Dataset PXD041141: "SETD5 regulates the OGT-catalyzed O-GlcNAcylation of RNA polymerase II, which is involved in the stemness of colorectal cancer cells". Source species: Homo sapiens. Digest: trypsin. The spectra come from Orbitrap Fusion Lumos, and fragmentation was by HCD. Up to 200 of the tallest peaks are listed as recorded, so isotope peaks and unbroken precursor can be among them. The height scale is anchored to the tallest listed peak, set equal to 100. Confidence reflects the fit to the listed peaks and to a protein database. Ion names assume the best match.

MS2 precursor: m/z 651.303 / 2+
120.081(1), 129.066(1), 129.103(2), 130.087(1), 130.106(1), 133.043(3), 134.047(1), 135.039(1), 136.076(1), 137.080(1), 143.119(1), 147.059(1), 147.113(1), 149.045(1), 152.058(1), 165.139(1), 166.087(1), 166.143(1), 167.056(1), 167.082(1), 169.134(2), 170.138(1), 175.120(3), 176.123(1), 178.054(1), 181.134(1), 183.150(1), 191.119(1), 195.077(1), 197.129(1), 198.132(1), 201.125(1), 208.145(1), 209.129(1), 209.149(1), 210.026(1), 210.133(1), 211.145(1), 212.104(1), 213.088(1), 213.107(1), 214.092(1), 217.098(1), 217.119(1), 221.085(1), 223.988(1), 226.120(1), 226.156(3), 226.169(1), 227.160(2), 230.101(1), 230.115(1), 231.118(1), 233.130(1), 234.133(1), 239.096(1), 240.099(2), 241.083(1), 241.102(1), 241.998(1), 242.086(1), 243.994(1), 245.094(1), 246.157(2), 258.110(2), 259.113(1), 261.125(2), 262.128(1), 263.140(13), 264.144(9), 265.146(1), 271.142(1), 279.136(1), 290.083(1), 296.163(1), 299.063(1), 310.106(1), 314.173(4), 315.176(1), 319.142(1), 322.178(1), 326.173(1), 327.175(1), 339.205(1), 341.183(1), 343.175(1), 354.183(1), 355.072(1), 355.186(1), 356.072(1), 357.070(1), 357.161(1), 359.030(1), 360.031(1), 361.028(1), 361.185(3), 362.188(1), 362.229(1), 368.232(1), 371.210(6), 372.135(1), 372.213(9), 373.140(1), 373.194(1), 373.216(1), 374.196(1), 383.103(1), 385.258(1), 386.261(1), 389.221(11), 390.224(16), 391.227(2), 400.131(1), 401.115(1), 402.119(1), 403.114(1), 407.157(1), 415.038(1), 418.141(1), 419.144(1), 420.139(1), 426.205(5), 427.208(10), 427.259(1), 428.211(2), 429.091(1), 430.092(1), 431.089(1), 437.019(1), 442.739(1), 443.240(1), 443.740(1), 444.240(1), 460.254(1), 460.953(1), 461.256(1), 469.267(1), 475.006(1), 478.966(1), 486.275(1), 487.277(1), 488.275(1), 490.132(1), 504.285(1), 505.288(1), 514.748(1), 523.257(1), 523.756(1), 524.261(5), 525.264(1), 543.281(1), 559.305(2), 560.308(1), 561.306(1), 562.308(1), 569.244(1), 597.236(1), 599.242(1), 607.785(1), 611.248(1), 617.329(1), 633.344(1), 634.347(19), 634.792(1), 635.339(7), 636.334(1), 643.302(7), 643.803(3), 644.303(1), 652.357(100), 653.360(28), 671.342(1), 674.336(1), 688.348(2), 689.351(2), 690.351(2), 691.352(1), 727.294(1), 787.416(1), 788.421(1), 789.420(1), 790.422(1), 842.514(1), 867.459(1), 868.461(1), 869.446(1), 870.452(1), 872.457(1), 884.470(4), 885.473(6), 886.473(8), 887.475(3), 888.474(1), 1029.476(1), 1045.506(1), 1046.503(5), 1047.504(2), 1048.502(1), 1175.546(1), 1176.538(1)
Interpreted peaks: imm C(cam) (133.043), imm C(cam) isotope (134.047), y1+ (175.120), y1+ isotope (176.123), a2+ (230.115), a2+ isotope (231.118), b2-H2O+ (240.099), b2-NH3+ (241.083), b2-H2O+ isotope (241.102), b2-NH3+ isotope (242.086), b2+ (258.110), b2+ isotope (259.113), y3-NH3+ (368.232), y3+ (385.258), b3-H2O+ (400.131), b3-NH3+ (401.115), b3-NH3+ isotope (402.119), b3+ (418.141), b3+ isotope (419.144), y7++ (442.739), y4+ (559.305), y4+ isotope (560.308), b5-NH3+ (597.236), y5+ (688.348), y6+ (787.416), y7+ (884.470)
Possible identities:
1. QEC(cam)PVEC(pam)PLR, low